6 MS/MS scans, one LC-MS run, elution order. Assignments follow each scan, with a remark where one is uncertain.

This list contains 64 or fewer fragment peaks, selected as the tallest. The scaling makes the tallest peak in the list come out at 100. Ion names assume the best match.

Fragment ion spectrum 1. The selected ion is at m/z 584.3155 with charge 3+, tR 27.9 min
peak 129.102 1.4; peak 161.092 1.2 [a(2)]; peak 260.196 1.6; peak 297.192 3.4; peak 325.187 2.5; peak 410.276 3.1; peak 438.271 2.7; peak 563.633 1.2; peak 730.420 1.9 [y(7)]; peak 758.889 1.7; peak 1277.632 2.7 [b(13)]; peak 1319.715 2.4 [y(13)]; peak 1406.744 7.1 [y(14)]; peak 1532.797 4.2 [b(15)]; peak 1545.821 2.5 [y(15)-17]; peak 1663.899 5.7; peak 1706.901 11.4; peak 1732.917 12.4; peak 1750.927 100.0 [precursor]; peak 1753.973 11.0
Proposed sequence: TSRSAAFSGRGAQVRLS [probable, 90%]
Intensity explained: 68%; Organism: Homo sapiens; Observed mass: 1749.925 Da

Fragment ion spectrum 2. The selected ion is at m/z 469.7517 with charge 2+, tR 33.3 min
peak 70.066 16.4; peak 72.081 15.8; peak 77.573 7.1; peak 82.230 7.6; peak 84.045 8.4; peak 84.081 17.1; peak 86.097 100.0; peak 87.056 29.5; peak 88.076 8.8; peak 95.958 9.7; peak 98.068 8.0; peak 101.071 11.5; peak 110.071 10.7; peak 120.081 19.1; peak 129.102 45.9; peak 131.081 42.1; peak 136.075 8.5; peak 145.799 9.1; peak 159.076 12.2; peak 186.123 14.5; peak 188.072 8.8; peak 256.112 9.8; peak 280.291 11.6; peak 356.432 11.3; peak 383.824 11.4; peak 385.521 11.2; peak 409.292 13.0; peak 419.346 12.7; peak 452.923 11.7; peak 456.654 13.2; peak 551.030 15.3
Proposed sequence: not identified
Observed mass: 937.489 Da

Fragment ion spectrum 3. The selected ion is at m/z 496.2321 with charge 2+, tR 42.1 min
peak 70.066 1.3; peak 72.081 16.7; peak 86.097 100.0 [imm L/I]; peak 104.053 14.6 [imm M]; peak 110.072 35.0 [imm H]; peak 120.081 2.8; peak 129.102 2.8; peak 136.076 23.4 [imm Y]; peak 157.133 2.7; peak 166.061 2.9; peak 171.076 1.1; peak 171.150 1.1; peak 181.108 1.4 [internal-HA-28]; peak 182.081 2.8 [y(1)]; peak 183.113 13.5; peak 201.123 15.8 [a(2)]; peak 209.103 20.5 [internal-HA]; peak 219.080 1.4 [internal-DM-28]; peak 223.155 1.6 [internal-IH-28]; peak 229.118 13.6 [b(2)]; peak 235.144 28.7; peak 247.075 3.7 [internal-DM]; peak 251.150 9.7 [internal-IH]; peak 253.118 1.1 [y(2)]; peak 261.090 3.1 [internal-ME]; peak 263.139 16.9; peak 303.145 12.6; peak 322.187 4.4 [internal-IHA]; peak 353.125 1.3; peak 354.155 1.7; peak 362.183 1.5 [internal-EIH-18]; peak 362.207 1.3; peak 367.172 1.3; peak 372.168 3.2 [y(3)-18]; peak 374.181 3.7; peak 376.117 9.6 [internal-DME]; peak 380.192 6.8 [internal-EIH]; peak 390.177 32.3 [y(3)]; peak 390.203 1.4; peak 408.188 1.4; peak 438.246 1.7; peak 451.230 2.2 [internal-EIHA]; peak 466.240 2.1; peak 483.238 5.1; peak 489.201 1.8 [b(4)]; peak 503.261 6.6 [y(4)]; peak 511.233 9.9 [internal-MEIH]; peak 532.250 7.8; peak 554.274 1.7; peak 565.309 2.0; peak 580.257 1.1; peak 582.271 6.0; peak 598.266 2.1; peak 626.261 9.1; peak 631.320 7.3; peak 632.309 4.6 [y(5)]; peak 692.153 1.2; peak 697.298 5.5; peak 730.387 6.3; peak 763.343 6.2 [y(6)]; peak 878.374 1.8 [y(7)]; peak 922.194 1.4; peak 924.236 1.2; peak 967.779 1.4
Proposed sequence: LDMEIHAY [secure, 99%]
Intensity explained: 66%; Organism: Homo sapiens; Observed mass: 990.450 Da

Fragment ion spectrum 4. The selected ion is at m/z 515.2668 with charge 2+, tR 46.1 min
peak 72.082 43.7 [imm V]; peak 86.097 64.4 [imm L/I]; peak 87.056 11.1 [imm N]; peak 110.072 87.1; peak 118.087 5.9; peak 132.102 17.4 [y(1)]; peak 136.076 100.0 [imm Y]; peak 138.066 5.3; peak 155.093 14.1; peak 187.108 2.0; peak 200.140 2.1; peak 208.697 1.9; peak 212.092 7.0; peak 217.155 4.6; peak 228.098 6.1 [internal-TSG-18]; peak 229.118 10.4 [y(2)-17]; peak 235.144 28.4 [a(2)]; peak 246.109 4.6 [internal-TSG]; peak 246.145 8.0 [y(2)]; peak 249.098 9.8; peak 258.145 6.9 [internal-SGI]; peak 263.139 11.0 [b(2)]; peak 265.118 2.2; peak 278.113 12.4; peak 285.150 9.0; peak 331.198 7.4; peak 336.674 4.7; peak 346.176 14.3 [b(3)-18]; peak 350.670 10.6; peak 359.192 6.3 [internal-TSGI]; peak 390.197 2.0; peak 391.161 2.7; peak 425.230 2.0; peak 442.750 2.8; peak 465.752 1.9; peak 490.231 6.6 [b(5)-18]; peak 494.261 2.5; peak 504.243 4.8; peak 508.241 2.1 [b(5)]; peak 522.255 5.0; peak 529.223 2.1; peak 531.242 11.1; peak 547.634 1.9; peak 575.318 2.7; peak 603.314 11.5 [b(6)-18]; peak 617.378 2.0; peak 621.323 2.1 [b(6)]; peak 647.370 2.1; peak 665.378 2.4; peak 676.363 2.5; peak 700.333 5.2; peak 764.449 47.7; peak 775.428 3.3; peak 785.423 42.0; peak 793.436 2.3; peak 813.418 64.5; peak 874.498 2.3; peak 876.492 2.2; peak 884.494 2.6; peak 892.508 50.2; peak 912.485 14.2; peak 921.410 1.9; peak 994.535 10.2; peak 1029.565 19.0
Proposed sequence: VYTSGIYNI [probable, 90%]
Intensity explained: 41%; Organism: Homo sapiens; Observed mass: 1028.519 Da

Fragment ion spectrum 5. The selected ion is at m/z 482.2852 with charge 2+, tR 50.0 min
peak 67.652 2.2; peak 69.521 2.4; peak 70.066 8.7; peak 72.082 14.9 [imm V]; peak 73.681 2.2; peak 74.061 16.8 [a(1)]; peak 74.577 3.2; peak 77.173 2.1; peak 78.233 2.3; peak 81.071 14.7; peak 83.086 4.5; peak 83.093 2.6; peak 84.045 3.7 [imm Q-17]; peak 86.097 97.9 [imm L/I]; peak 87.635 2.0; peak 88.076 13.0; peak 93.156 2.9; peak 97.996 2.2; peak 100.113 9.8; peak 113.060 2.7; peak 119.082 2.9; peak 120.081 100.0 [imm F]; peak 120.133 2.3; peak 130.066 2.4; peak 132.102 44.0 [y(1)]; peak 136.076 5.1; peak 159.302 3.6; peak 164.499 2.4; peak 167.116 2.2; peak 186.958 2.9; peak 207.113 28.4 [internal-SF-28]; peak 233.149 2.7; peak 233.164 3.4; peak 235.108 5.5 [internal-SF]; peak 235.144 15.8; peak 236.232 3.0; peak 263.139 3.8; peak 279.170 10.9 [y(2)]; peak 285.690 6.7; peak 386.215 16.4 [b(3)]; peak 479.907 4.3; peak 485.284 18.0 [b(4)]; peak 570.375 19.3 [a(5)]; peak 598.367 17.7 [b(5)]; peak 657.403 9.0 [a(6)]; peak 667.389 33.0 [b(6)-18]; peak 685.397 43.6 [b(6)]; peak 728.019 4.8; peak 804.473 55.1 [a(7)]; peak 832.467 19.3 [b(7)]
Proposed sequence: TQRVISFI [favoured, 80%]
Observed mass: 962.556 Da

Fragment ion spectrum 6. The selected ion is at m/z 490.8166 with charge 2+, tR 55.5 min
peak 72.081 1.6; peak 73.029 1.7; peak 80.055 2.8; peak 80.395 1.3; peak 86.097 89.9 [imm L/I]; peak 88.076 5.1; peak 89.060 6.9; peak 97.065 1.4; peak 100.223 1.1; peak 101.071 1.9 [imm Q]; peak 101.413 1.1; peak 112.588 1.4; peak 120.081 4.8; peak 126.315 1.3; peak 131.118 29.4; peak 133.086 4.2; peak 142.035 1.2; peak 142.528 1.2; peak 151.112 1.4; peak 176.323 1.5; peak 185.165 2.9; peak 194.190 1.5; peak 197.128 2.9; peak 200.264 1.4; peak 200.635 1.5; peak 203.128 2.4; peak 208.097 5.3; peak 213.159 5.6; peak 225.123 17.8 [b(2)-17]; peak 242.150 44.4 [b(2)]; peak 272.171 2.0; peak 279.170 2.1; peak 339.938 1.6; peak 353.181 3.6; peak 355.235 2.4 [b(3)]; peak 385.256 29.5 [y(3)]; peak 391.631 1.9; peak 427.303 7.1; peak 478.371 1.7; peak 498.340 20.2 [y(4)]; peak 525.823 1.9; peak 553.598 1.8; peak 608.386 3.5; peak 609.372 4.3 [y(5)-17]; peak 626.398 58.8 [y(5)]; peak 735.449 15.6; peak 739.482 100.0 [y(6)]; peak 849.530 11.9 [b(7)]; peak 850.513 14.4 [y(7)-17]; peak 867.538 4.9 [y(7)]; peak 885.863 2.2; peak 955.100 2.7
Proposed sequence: LQLQIPRI [favoured, 70%] or LQLQLPRL [outside chance, 25%]
Mass alone cannot separate the I and L versions.
Observed mass: 979.619 Da

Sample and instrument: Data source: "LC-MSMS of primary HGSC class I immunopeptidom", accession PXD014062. The specimen is from Homo sapiens. Sample conditions: material: ovarian tumor tissue; clinical group: high-grade serous ovarian carcinoma; extract: MHC class I immunoprecipitated peptides (W6/32). Peptides analyzed as is, no protease digest. Instrument = Q Exactive HF.